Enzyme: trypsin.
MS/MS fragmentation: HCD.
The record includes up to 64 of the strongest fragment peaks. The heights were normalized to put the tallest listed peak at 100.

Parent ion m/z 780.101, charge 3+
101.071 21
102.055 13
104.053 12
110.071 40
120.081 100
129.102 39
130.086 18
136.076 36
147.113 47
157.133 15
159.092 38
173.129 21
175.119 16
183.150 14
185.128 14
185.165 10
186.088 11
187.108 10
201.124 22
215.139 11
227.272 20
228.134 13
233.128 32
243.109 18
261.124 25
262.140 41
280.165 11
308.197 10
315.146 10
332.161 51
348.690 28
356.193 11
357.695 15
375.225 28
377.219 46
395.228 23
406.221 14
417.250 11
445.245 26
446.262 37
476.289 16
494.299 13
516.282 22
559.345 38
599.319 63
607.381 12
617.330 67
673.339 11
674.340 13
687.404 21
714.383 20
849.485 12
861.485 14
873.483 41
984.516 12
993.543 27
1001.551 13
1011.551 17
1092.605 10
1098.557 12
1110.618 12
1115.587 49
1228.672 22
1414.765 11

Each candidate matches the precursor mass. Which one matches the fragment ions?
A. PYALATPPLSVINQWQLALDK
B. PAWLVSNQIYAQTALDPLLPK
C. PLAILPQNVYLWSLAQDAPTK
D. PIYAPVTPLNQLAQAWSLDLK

The answer is A, PYALATPPLSVINQWQLALDK. Matched ions (b and y): 20 for A, 1 for B, 1 for C and 4 for D.

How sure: 99%
Fragment assignments: [(147.113, "y1"), (262.140, "y2"), (375.225, "y3"), (446.262, "y4"), (559.345, "y5"), (687.404, "y6"), (873.483, "y7"), (1001.551, "y8"), (1115.587, "y9"), (1228.672, "y10"), (1414.765, "y12"), (861.485, "y15^2"), (261.124, "b2"), (332.161, "b3"), (445.245, "b4"), (516.282, "b5"), (617.330, "b6"), (714.383, "b7"), (1011.551, "b10"), (1110.618, "b11"), (129.102, "y1-H2O"), (130.086, "y1-NH3"), (984.516, "y8-NH3"), (1098.557, "y9-NH3"), (599.319, "b6-H2O"), (993.543, "b10-H2O"), (1092.605, "b11-H2O"), (233.128, "a2"), (417.250, "a4"), (157.133, "AL-CO internal"), (173.129, "LS-CO internal"), (185.128, "AL internal"), (187.108, "SV internal"), (201.124, "LS internal"), (228.134, "IN internal"), (243.109, "NQ internal"), (308.197, "PPL internal"), (315.146, "QW internal"), (356.193, "INQ internal"), (395.228, "PPLS internal"), (494.299, "PPLSV internal"), (607.381, "PPLSVI internal"), (101.071, "imm Q"), (136.076, "imm Y"), (159.092, "imm W")]